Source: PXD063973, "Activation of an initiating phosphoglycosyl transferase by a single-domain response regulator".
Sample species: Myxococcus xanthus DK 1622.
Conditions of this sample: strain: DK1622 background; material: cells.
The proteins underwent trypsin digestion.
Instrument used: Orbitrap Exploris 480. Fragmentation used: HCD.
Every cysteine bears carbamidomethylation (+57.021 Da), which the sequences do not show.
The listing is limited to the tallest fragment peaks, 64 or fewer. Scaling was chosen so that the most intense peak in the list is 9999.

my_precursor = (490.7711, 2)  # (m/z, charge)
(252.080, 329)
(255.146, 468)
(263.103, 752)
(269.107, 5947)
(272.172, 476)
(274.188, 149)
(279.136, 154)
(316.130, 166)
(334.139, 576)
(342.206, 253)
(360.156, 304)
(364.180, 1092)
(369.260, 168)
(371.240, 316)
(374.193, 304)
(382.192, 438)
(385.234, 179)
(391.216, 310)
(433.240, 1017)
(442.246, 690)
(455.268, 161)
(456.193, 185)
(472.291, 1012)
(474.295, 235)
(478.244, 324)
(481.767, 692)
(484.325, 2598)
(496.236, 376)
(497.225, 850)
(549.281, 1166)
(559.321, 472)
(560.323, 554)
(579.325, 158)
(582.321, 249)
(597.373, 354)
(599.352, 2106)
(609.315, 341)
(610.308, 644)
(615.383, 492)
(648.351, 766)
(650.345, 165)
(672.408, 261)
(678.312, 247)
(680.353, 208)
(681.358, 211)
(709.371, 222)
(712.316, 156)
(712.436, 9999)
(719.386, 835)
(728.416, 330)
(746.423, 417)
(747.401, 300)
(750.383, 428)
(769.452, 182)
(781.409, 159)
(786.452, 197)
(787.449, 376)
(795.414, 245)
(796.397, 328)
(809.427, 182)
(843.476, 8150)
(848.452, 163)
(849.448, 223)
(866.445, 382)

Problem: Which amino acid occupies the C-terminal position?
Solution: P, proline.

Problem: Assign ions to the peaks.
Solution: 272.172 -> y2, 371.240 -> y3, 484.325 -> y4, 599.352 -> y5, 712.436 -> y6, 843.476 -> y7, 269.107 -> b2, 382.192 -> b3, 610.308 -> b5, 709.371 -> b6, 433.240 -> b7^2, 255.146 -> y2-17, 582.321 -> y5-17, 364.180 -> b3-18, 848.452 -> b7-17, 481.767 -> precursor-18^2, 369.260 -> internal LVR

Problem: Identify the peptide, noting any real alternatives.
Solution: HMLDLVRP
Conf.: 99%

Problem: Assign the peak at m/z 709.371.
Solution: For m/z 709.371, the assignment is b6: the first 6 residues (HMLDLV), charge 1+.

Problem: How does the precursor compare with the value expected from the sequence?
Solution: m/z calculated: 490.7709. Resulting error: +0.3 ppm.

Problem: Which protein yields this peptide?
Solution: histidine kinase (MXAN_0612, Q1DEP3), residues 400 to 407.

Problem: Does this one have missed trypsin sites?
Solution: It has none.